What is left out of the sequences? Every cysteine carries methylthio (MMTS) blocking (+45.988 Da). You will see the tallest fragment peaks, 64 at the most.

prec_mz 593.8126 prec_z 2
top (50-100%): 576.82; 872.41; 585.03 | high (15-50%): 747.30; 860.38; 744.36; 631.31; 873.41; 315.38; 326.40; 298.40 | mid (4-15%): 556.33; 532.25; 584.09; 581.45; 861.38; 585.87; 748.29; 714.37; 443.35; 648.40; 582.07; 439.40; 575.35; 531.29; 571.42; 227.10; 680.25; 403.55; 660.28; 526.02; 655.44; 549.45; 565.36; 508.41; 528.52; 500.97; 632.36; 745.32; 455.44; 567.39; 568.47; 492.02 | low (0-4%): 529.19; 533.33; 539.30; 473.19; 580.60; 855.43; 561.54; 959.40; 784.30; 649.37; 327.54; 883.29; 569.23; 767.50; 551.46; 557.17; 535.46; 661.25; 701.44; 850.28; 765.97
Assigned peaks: [(532.25, "y4"), (631.31, "y5 +V"), (744.36, "y6 +I"), (872.41, "y7 +Q"), (443.35, "b3 +WQQ"), (556.33, "b4 +I"), (655.44, "b5 +V"), (784.30, "b6 +E"), (539.30, "b4-NH3"), (585.03, "p-H2O^2"), (533.33, "y4 iso1"), (557.17, "b4 iso1"), (632.36, "y5 iso1"), (745.32, "y6 iso1"), (873.41, "y7 iso1")]
Sequence: WQQIVEVER
Probability: 0.99
Competing matches: none found
Matched intensity: 36% | Bond coverage: 5 of 8 | Precursor neutral mass: 1185.611 Da

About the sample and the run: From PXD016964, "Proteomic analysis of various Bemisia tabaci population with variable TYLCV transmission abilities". Material from Bemisia tabaci was analysed. The sample: material: whole adult insects; medium: cotton seedlings. Proteolysis: trypsin. Acquisition was done on LTQ Orbitrap Velos. The fragment scans are low resolution (about ±0.5 m/z).